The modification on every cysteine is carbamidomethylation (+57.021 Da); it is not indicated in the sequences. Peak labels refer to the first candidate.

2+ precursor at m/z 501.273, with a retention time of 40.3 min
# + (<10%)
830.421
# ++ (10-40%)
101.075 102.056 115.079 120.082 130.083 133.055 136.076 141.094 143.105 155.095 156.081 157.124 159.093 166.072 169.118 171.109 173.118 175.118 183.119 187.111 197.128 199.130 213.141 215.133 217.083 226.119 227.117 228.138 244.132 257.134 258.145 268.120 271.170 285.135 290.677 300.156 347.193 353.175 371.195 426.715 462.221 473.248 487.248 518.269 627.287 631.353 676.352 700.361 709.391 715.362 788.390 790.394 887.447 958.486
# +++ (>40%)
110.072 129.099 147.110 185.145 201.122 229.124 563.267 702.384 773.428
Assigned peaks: 175.118 y(1) +R | 518.269 y(4) +NTQ | 631.353 y(5) +I | 702.384 y(6) +A | 773.428 y(7) +A | 300.156 b(3) +DLA | 371.195 b(4) +A | 201.122 a(2)
Peptide candidates:
#1 DLAAINTQR 99%
Elemental formula: C41H72N14O15
Bonds covered: 5 of 8
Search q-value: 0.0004
From protein: Lactoperoxidase (LPO, P22079)
Position in protein: 549-557
Measured neutral mass: 1000.531 Da

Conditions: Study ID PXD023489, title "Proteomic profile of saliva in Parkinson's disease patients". The sample derives from Homo sapiens. Experimental condition: material: saliva. Digestion was done with trypsin. MS/MS acquired on Q Exactive.